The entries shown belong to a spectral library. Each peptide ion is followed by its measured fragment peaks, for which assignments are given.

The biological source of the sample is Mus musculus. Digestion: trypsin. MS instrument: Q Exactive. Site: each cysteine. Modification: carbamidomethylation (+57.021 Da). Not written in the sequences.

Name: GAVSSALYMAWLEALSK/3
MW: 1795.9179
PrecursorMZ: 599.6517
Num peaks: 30
129.103 35 y1-H2O
130.065 14
130.087 11 y1-NH3
132.081 16
136.076 100 Imm-Y
147.113 24 y1
157.134 16
159.079 12
159.092 94 Imm-W
175.119 17
186.124 34
193.288 13
201.124 15 y4-NH3^2
215.140 20
228.098 23 int(SSA-H2O)
228.134 21 b3
234.146 63 y2
246.108 19 int(SSA)
257.515 15
258.121 16
314.172 16 int(LEA)
347.229 27 y3
353.185 21
418.266 33 y4
547.310 54 y5
659.409 30
660.396 62 y6
846.469 30 y7
917.496 24 y8
1127.442 22
Probability: 99%

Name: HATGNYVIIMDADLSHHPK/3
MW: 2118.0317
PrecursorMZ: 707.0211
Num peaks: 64
147.113 25 y1
169.098 15
173.129 100
175.119 33
181.109 22 a2
201.123 53
204.135 15
209.104 41 b2
213.160 16
239.114 19
240.135 19
244.165 50 y2
275.125 15
311.172 17
350.675 10
362.157 9 int(SHH)
372.180 20 b7^2
381.217 56
385.186 25
422.226 17
481.216 39 b5
494.298 14
549.280 16
563.653 18
611.286 17
616.284 20 a6
629.304 36
639.276 16
644.279 98 b6
677.336 26
700.340 23
715.353 21 a7
718.401 15 y6
743.348 98 b7
769.366 64
776.335 19
787.383 26
788.374 13
806.383 20
833.422 15 y7
844.427 27
856.432 68 b8
868.434 15 y15-NH3^2
880.373 14
904.464 18 y8
907.374 16
919.453 19
931.466 21
969.513 16 b9
992.459 16
1000.504 17
1015.476 17
1018.487 20
1019.495 41 y9
1096.547 35
1097.561 63
1105.523 31
1106.542 15
1112.500 49
1150.539 44 y10
1151.521 27
1211.612 9
1234.569 19
1263.619 28 y11
Probability: 99%

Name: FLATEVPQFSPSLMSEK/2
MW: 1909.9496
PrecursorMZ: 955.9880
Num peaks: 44
136.076 7
138.055 3
147.113 6 y1
155.081 7 int(AT-H2O)
159.092 4
173.093 6 int(AT)
175.119 5
201.124 4 int(SL)
226.119 17 int(PQ)
229.119 5 int(EV)
231.098 9 int(TE)
233.166 30 a2
233.185 4
243.132 4
261.160 30 b2
268.166 5
270.145 7
277.118 4
280.166 4
282.180 4
284.125 16 int(ATE-H2O)
302.136 8 int(ATE)
330.168 5 int(TEV)
332.197 7 b3
373.185 6 int(PQF)
383.231 7
415.227 4
460.222 5 int(PQFS)
471.259 4
494.228 7 y4
530.254 5
544.274 15 b5-H2O
607.320 5
643.340 7 b6-H2O
791.398 34 y7
878.427 15 y8
1025.492 7 y9
1026.497 7 y9 M+1
1130.564 6
1217.602 15
1232.609 15 y11-H2O
1250.612 100 y11
1288.644 8
1530.770 8 b14-H2O
Probability: 99%

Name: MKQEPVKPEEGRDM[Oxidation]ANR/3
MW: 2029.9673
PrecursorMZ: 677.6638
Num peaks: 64
169.133 5
175.119 90 y1
222.124 5
226.119 10
240.098 6
243.146 16
258.109 13
260.142 27 b2
261.160 5
267.146 5
286.188 14
303.216 10
325.225 5 int(PVK)
386.199 14 y7-CH4SO^2
388.201 31 b3
400.230 22
414.199 21
418.196 12 y7^2
443.238 15 y4-CH4SO
450.715 10 y8-CH4SO^2
482.713 5 y8^2
505.917 6
507.239 6 y4
517.249 11 b4
523.068 9
547.193 12
549.298 5
563.768 24 y10-CH4SO^2
564.951 10
576.748 14
585.285 11
585.615 16
586.740 14
591.620 12
595.766 21 y10^2
602.953 20
612.653 6
612.988 12
613.334 6
614.353 12
624.517 9
627.817 12
633.986 19 y16^3
656.334 32 p-CH4SO^3
656.666 42 p-CH4SO^3 M+1
660.400 47
717.369 12
725.874 84 y13-CH4SO^2
749.365 11 y13-NH3^2
757.873 100 y13^2
781.394 12
781.892 14
790.395 29 y14-CH4SO^2
813.389 5 y14-H2O^2
822.389 20 y14^2
822.891 29 y14^2 M+1
823.406 6
845.915 36
854.421 24 y15-CH4SO^2
877.917 15 y15-NH3^2
886.419 28 y15^2
1008.517 6
1109.499 4
1173.492 4 y10-NH3
Probability: 99%